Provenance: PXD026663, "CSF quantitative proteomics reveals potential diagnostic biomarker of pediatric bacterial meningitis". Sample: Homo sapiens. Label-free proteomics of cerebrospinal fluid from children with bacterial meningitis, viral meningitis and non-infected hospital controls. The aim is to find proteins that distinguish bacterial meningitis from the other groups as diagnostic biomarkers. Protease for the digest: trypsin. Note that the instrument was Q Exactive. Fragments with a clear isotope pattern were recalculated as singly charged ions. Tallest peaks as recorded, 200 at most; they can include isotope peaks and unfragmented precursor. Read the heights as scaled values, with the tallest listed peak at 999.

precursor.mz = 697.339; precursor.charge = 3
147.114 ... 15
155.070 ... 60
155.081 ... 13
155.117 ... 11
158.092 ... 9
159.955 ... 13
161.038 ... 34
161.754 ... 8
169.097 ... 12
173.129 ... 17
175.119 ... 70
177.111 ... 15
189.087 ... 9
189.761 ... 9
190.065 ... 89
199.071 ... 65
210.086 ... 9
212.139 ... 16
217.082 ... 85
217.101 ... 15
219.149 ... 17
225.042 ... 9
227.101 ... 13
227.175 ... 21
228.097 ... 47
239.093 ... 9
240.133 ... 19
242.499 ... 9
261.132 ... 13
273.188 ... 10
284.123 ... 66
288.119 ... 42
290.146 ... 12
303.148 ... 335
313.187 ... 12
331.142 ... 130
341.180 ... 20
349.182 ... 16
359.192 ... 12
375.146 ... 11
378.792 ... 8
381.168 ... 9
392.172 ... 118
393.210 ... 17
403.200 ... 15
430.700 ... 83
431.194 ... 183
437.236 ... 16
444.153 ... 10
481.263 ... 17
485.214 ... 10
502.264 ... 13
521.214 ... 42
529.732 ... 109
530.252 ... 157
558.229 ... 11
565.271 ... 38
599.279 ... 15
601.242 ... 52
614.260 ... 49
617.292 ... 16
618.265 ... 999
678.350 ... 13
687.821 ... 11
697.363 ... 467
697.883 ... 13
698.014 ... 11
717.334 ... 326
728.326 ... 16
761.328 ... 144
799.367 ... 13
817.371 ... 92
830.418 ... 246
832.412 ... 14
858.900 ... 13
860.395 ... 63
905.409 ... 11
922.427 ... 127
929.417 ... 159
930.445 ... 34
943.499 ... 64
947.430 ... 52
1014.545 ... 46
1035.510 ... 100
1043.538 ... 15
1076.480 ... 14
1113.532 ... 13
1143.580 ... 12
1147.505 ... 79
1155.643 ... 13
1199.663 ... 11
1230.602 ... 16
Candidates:
* [Carbamidomethyl]-C[Carbamidomethyl]LPGEFVSEALLVPEGC[Carbamidomethyl]R [70%]
Measured neutral mass: 2088.995 Da
Assignments: internal PG = 155.081, y1-NH3+ = 158.092, y1+ = 175.119, internal SE-CO = 189.087, a1+ = 190.065, internal SE-H2O = 199.071, internal SE = 217.082, internal PE = 227.101, internal LL = 227.175, internal PGE = 284.123, internal SEA = 288.119, a2+ = 303.148, b2+ = 331.142, y3-NH3+ = 375.146, y3+ = 392.172, internal PGEF = 431.194, internal PEGC[Carbamidomethyl] = 444.153, b4+ = 485.214, y4+ = 521.214, y5-NH3+ = 601.242, b5+ = 614.260, internal PGEFVS = 617.292, y5+ = 618.265, y6+ = 717.334, b6+ = 761.328, y7+ = 830.418, b7+ = 860.395, b8-H2O+ = 929.417, y8+ = 943.499, b8+ = 947.430, y9+ = 1014.545, b9+ = 1076.480, y10+ = 1143.580, b10+ = 1147.505, y11+ = 1230.602